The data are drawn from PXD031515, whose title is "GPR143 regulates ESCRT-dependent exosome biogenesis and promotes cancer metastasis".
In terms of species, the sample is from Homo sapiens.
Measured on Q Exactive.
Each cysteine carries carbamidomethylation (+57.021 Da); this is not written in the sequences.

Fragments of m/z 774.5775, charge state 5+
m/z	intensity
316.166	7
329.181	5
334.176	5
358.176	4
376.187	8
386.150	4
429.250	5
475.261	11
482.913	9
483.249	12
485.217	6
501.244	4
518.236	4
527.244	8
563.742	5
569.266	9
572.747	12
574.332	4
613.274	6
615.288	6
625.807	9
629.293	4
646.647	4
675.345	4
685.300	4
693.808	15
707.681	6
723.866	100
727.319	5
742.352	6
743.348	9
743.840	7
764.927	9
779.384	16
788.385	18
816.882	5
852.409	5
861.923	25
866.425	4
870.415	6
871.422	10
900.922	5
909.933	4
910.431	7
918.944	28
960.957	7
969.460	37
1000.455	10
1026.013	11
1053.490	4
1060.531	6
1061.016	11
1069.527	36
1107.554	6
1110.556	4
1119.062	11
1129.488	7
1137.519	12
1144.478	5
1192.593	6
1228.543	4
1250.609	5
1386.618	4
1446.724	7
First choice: EKPQCVQNCIEVFVSLTNFEPVLHECHVTQAR
Probability: 99%
Close rivals: none in contention
Modifications: only the fixed ones
Monoisotopic mass: 3867.8495 Da
Precursor mass error: +0.4 ppm
Explained intensity: 91%
Bonds covered: 23 of 31
Observed mass: 3867.851 Da
Residues whose order the peaks leave open: E1-Q4, C5-V6, N8-C9, T29-R32
Fragment matches:
y(12)^2+: 723.866
y(16)^2+: 969.460
y(18)^2+: 1069.527
y(15)^2+: 918.944
y(14)^2+: 861.923
y(13)^2+: 788.385
y(13)-H2O^2+: 779.384
b(11)^2+: 693.808
b(4): 483.249
b(9)^2+: 572.747
y(9): 1137.519
y(4): 475.261
y(18)-NH3^2+: 1061.016
y(17)^2+: 1026.013
y(19)^2+: 1119.062
y(8): 1000.455
y(7): 871.422
b(12)^2+: 743.348
y(9)^2+: 569.266
y(12)^3+: 482.913
y(10)^2+: 625.807
int. EVF: 376.187
b(12)^2+ isotope: 743.840
y(12): 1446.724
y(15)-NH3^2+: 910.431
int. FVS-H2O: 316.166
y(16)-NH3^2+: 960.957
int. PQCV: 485.217
int. PQCVQ: 613.274
b(7): 870.415
y(20)^2+: 1192.593
y(18)-H2O^2+: 1060.531
b(6): 742.352
int. FVS: 334.176
b(9): 1144.478
b(9)-H2O^2+: 563.742
int. PQCVQN: 727.319
y(10): 1250.609
b(7)-H2O: 852.409
b(13)^2+: 816.882
b(15)-H2O^2+: 900.922
int. LTN: 329.181
y(5): 574.332
y(16)^3+: 646.647
b(15)^2+: 909.933
b(10)^2+: 629.293
b(14)^2+: 866.425
int. EVF-H2O: 358.176
int. PQC: 386.150
b(11): 1386.618
y(19)-NH3^2+: 1110.556
y(11)^2+: 675.345
b(26)^3+: 1053.490
b(11)-NH3^2+: 685.300